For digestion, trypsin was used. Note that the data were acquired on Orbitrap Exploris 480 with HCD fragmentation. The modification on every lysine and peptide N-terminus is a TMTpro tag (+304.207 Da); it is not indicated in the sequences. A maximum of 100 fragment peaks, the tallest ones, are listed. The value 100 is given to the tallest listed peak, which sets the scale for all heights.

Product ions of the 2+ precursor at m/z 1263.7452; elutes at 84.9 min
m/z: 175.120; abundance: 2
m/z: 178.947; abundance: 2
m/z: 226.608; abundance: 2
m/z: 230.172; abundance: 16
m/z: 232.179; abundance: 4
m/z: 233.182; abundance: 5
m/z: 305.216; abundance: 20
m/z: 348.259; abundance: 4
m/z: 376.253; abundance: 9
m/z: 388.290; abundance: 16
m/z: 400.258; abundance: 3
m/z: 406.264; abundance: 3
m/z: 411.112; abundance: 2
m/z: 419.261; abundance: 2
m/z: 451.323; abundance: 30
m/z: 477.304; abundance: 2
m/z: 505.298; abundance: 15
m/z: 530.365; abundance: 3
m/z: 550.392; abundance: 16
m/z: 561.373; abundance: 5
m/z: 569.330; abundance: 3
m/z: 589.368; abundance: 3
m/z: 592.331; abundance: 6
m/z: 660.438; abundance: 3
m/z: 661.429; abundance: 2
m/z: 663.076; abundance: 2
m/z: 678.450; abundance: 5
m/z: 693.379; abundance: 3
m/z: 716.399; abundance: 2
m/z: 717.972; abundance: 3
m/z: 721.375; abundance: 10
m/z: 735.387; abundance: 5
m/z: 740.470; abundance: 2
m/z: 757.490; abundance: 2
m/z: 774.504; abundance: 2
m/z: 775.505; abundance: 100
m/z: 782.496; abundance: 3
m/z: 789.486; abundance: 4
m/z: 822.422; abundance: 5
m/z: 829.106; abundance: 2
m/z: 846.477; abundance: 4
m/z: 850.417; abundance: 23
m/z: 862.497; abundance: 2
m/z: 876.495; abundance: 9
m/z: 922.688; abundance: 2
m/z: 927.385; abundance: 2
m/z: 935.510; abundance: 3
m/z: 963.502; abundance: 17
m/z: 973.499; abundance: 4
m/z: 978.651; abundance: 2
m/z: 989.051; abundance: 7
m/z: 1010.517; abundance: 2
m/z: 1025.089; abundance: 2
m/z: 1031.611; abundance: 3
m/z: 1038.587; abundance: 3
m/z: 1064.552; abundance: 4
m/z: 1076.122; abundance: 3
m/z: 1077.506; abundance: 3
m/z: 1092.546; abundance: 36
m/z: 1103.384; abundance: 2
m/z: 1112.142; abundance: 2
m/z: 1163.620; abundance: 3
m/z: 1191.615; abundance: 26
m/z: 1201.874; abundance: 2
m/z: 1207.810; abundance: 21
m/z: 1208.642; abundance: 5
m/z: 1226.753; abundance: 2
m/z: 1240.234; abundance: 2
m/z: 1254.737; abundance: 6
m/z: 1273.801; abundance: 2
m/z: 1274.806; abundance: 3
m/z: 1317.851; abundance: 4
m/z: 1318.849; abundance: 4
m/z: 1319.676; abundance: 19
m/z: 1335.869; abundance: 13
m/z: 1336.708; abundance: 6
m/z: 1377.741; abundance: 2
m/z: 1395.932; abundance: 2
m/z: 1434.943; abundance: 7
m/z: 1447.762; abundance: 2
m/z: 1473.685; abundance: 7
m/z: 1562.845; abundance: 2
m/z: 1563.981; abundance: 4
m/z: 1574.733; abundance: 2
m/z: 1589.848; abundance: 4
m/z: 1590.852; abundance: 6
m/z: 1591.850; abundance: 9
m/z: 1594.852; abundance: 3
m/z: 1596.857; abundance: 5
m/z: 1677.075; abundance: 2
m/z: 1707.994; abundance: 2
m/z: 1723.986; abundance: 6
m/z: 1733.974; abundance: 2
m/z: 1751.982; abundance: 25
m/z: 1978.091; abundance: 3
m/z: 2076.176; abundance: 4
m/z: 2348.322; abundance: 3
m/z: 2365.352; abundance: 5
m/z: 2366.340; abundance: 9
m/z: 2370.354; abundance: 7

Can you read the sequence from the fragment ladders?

The precursor at m/z 1263.7452, charge 2+, has a neutral mass of 2525.476 Da.

Reading from the C-terminal end, the y series starts at water plus a proton (19.018):
y1 451.323: +432.305 = K(+304.21)
y2 550.392: +99.069 = V
y3 678.450: +128.058 = Q
y4 775.505: +97.055 = P
y5 1207.810: +432.305 = K(+304.21)
y6 1335.869: +128.059 = Q
y7 1434.943: +99.074 = V
y8 1563.981: +129.038 = E
y9 1677.075: +113.094 = L/I
Subtracting the last y ion from MH+: 849.41 = an unread stretch

b series, N-terminal end first, starting from the mass of a proton (1.007):
b1 376.253: +375.246 = A with the terminal +304.21
b2 505.298: +129.045 = E
b3 592.331: +87.033 = S
b4 721.375: +129.044 = E
b5 850.417: +129.042 = E
b6 963.502: +113.085 = L/I
b7 1092.546: +129.044 = E
b8 1191.615: +99.069 = V
b9 1319.676: +128.061 = Q
b10 1751.982: +432.306 = K(+304.21)
b? 2076.176: +324.194 = an unread stretch
Gap from the last b ion to MH+ - H2O: 432.30 = K(+304.21)

So the match is AESEELEVQKPQVK, and its mass works out to 2525.452 Da. The mass differences alone cannot distinguish L from I.

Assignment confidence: 99%
Ion assignments: tag ion = 305.216; a_1 = 348.259; b_1 = 376.253; y_1 = 451.323; a_2 = 477.304; b_2 = 505.298; KP internal = 530.365; y_2 = 550.392; QK internal = 561.373; b_3 = 592.331; y_3-H2O = 660.438; y_3-NH3 = 661.429; y_3 = 678.450; a_4 = 693.379; y_7²⁺ = 717.972; b_4 = 721.375; y_4-H2O = 757.490; y_4 = 775.505; y_8²⁺ = 782.496; EVQK internal = 789.486; a_5 = 822.422; b_5 = 850.417; b_10²⁺ = 876.495; a_6 = 935.510; b_6 = 963.502; b_12²⁺ = 989.051; b_13²⁺ = 1038.587; a_7 = 1064.552; y_13²⁺ = 1076.122; b_7 = 1092.546; a_8 = 1163.620; b_8 = 1191.615; y_5 = 1207.810; p-H2O²⁺ = 1254.737; y_6-NH3 = 1318.849; b_9 = 1319.676; y_6 = 1335.869; y_7 = 1434.943; y_8 = 1563.981; y_9 = 1677.075; a_10 = 1723.986; b_10-H2O = 1733.974; b_10 = 1751.982; b_13 = 2076.176